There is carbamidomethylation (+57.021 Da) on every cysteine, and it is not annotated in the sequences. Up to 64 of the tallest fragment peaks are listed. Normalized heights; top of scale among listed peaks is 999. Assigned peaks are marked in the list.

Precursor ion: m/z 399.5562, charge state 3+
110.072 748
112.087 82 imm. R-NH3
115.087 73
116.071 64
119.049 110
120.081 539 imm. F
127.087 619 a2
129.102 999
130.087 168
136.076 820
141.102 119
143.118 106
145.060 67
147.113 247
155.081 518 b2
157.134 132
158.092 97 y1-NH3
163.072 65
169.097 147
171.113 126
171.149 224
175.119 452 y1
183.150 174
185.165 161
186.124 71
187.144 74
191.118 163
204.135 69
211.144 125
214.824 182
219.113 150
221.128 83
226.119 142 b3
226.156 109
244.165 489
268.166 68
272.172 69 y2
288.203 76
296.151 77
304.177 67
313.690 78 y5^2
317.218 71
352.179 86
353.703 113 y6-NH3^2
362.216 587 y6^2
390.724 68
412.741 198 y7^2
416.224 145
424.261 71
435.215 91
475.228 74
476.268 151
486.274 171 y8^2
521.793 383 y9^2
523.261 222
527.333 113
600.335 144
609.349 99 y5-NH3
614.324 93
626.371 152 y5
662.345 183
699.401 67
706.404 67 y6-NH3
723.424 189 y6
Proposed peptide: GPAFTPPTRPR
Reliability: almost certain
Close rivals: none
Chemical formula: C54H85N17O14; Share of listed intensity explained: 36%; Bonds covered: 7 of 10; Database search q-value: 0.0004; Protein match: Ribosomal protein (LOC100842737, I1HJY8); Protein positions: 92-102; Residues the ladder does not order: G1-P2, P7-R9

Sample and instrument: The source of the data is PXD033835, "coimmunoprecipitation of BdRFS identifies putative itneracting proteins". The specimen is from Brachypodium distachyon. Recorded for this sample: material: leaf; health: healthy; extract: co-immunoprecipitation eluate, in-gel trypsin digest. The sample was digested using trypsin. The peptide ions were fragmented by HCD; the mass spectrometer was Q Exactive HF.